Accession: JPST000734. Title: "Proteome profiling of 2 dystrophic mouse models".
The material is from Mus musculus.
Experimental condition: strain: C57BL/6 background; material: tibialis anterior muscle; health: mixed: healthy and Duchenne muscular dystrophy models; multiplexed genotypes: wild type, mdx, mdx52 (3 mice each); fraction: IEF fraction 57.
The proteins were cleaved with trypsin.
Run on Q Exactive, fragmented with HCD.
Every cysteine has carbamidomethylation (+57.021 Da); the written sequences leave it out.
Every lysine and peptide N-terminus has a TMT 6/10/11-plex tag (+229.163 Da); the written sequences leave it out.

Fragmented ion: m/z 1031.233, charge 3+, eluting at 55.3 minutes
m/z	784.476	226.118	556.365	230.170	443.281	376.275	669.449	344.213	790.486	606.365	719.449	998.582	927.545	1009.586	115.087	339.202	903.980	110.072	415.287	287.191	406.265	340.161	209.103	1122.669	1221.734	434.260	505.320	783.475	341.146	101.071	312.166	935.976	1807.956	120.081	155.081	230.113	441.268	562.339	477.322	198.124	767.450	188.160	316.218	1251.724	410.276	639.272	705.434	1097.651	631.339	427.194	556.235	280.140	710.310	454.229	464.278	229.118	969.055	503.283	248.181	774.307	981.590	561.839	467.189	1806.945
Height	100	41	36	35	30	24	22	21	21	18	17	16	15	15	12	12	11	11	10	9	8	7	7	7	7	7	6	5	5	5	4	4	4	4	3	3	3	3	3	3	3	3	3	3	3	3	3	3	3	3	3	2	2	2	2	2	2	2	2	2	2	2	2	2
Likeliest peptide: NVLLDPQLVPGGGASEM[+15.9949]AVAHALTEK, 99%
PTMs: oxidation on M17; Molecular formula: C130[13C]8H229N33[15N]2O42S; Matched intensity: 86%; Bonds covered: 16 of 25; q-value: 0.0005; Protein match: T-complex protein 1 subunit gamma (Cct3, P80318); Protein positions: 400-425; Residues the ladder does not order: P6-Q7, P10-A18
Ion assignments:
101.071  immonium Q
110.072  immonium H
155.081  PG internal
198.124  PQ-CO internal
209.103  AH internal
226.118  PQ internal
229.118  LD internal
230.170  cleaved tag
280.140  AHA internal
316.218  a1
339.202  PQL internal
340.161  PGGGA internal
341.146  DPQ internal
344.213  b1
376.275  y1
415.287  a2
427.194  PGGGAS internal
441.268  VLLD internal
443.281  b2
454.229  LDPQ internal
464.278  y6++
505.320  y2
556.365  b3
606.365  y3
669.449  b4
719.449  y4
767.450  b5-NH3
784.476  b5
790.486  y5
903.980  y17-CH4SO++
927.545  y6
935.976  y17++
981.590  a7
998.582  y7
1009.586  b7
1097.651  y8
1122.669  b8
1221.734  b9
1251.724  y10-CH4SO
1806.945  y17-CH4SO
1807.956  y17-CH4SO isotope